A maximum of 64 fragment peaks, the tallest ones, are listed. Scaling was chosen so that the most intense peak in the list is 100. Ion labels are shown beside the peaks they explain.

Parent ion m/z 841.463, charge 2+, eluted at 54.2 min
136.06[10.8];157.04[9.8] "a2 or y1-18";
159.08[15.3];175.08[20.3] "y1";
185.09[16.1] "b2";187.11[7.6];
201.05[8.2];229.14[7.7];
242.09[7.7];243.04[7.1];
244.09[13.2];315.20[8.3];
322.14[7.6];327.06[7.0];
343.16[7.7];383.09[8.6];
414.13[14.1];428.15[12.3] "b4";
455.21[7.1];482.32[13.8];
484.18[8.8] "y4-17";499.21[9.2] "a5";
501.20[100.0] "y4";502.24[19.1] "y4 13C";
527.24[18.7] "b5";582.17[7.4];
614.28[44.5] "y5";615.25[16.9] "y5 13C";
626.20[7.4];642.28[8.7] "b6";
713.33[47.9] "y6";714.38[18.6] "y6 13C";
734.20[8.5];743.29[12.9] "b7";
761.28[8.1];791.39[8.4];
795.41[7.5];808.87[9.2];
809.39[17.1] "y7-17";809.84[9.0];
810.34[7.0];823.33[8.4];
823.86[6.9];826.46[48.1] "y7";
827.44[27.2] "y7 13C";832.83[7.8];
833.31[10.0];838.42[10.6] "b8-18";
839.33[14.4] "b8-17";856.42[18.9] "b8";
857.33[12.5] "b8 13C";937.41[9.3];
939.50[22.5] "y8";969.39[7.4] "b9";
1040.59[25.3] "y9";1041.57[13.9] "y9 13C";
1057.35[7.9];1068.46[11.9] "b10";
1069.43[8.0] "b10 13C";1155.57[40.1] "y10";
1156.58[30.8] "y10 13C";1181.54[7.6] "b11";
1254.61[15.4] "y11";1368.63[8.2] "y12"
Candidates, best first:
* LAENVDTLIVIPNDR | very high, 99%
Modifications: none; Chemical formula: C73H124N20O25; Calculated monoisotopic mass: 1680.9046 Da; Intensity explained: 72%; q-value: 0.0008; Measured neutral mass: 1680.911 Da

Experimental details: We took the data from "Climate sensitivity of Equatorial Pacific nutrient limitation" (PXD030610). Recorded for this sample: organism: marine plankton community; material: filtered near-surface seawater particles. The peptides result from digestion with trypsin. The data come from Orbitrap Fusion. MS2 resolution: low (0.5 m/z tolerance).